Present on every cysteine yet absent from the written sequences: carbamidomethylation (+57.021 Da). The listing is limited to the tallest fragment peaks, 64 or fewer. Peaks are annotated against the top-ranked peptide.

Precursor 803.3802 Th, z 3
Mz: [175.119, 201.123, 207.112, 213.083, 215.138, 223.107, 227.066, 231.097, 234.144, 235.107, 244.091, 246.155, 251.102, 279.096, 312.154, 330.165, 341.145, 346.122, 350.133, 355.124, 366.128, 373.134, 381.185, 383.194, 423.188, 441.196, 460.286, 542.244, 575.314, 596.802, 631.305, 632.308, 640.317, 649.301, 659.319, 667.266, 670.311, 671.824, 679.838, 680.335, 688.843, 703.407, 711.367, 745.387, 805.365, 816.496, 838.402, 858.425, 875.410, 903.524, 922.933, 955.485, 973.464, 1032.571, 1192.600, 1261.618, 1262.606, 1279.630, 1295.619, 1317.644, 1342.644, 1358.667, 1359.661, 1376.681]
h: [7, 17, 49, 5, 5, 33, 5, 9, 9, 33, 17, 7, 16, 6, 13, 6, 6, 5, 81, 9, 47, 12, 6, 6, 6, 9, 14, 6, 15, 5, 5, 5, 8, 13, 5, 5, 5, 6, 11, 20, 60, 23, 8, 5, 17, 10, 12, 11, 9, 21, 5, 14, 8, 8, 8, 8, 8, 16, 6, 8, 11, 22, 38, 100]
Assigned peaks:
  175.119 y_1 +R
  246.155 y_2 +A
  460.286 y_4 +TI
  575.314 y_5 +D
  703.407 y_6 +K
  816.496 y_7 +L
  903.524 y_8 +S
  1032.571 y_9 +E
  1192.600 y_10 +C
  596.802 y_10(2+)
  1279.630 y_11 +S
  640.317 y_11(2+)
  1376.681 y_12 +P
  688.843 y_12(2+)
  745.387 y_13(2+) +L
  858.425 y_15(2+) +DQ(-nh3)
  922.933 y_16(2+) +E
  973.464 y_17(2+) +T
  235.107 b_2 +YA
  350.133 b_3 +D
  1261.618 y_11-H2O
  1262.606 y_11-NH3
  631.305 y_11-H2O(2+)
  1358.667 y_12-H2O
  1359.661 y_12-NH3
  679.838 y_12-H2O(2+)
  680.335 y_12-NH3(2+)
  207.112 a_2
  201.123 internal SL
  215.138 internal LT
  227.066 internal DQ(-nh3)
  231.097 internal TE
  312.154 internal DLT-H2O
  330.165 internal DLT
  346.122 internal TED
ID: YADLTEDQ(-nh3)LPSCESLKDTIAR
Chance of being right: 0.75
Neutral mass: 2407.119 Da

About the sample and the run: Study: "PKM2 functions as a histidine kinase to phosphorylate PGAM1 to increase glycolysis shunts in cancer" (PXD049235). The analysed material came from Homo sapiens. The sample: strain: A549; material: cells; extract: PGAM1 immunoprecipitate, in-gel digest. The proteins had been digested by trypsin. Instrument: Q Exactive HF, HCD.